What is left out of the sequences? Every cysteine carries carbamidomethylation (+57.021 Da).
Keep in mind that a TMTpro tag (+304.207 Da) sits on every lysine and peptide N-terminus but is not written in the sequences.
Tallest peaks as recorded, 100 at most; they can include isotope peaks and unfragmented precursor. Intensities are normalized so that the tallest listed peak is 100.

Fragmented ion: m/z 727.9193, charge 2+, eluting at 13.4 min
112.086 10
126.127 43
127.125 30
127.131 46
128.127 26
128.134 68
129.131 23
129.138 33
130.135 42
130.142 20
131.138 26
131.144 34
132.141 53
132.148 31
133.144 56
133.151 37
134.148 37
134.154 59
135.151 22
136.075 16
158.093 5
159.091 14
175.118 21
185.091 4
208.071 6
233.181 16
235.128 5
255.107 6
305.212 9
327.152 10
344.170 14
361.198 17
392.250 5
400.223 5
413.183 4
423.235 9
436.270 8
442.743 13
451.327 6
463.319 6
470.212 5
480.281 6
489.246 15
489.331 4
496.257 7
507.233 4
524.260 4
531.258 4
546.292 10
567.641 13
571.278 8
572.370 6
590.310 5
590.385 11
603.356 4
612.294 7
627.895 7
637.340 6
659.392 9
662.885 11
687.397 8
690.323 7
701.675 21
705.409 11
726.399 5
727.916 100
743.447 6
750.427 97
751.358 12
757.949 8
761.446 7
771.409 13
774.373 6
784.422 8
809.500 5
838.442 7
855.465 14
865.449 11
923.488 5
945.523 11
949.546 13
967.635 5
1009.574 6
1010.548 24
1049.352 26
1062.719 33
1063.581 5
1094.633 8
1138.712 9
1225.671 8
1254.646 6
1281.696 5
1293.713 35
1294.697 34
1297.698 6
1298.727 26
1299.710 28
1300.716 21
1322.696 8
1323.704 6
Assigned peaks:
y1: 175.12
y2: 361.20
y3: 524.26
y4: 637.34
y5: 750.43
y6: 865.45
y8: 1063.58
b1: 392.25
b3: 590.39
b4: 705.41
b7: 1094.63
y1-NH3: 158.09
y2-NH3: 344.17
y3-NH3: 507.23
b3-H2O: 572.37
b4-H2O: 687.40
a2: 463.32
p++: 727.92
immonium R-NH3: 112.09
immonium Y: 136.08
immonium W: 159.09
whole tag: 305.21
reporter: 126.13
reporter: 127.13
reporter: 127.13
reporter: 128.13
reporter: 128.13
reporter: 129.13
reporter: 129.14
reporter: 130.14
reporter: 130.14
reporter: 131.14
reporter: 131.14
reporter: 132.14
reporter: 132.15
reporter: 133.14
reporter: 133.15
reporter: 134.15
reporter: 134.15
reporter: 135.15
Top candidate: SVVDLLYWR [near certain]
Mods: only the fixed ones | Elemental formula: C63[13C]7H108N14[15N]2O17 | Precursor mass error: -0.9 ppm | Matched intensity: 63% | Bonds covered: 7 of 8 | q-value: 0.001 | From protein: Reticulon-4 (RTN4, Q9NQC3) | Protein positions: 1004-1012 | Species: Homo sapiens | Peptide ends: one end was not made by the enzyme

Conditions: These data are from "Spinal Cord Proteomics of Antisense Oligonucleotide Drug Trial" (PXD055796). Sample: Homo sapiens. The sample: run type: fraction series; material: spinal cord tissue; extract: high-pH reversed-phase peptide fraction; fraction: 25. Digest: trypsin. Precursors were fragmented using HCD; instrument: Orbitrap Astral.